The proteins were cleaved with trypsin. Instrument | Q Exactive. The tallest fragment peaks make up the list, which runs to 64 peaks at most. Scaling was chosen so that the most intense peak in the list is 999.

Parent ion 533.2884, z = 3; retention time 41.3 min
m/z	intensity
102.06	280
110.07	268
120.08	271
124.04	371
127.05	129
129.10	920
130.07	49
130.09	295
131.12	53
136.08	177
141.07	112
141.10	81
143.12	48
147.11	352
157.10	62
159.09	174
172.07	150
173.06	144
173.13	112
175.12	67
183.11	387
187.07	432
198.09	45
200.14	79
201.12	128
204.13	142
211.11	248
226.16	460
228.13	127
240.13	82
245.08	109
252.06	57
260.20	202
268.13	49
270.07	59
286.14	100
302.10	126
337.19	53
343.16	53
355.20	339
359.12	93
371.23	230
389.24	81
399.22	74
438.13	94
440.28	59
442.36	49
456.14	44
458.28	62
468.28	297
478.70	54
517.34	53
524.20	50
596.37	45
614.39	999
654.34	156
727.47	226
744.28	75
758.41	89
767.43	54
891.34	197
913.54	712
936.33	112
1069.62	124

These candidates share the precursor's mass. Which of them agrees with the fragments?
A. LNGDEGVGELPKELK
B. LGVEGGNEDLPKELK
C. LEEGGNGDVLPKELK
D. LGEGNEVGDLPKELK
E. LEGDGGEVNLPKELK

Answer A: LNGDEGVGELPKELK. The b and y ions that match come to 9 for A, 7 for B, 6 for C, 6 for D and 7 for E.

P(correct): 0.99
Peak annotations:
614.39  y5
129.10  y1-H2O
913.54  y8
147.11  y1
355.20  internal PKE
468.28  internal ELPK
130.09  y1-NH3
102.06  Imm-E
211.11  b2-NH3
371.23  y3-H2O
727.47  y6
260.20  y2
228.13  b2
302.10  internal GDE
1069.62  y10
286.14  internal EGV
359.12  internal GDEG
389.24  y3
200.14  a2
399.22  internal VGEL
337.19  internal PKE-H2O
517.34  y4
343.16  internal EGVG
268.13  b3-NH3
596.37  y5-H2O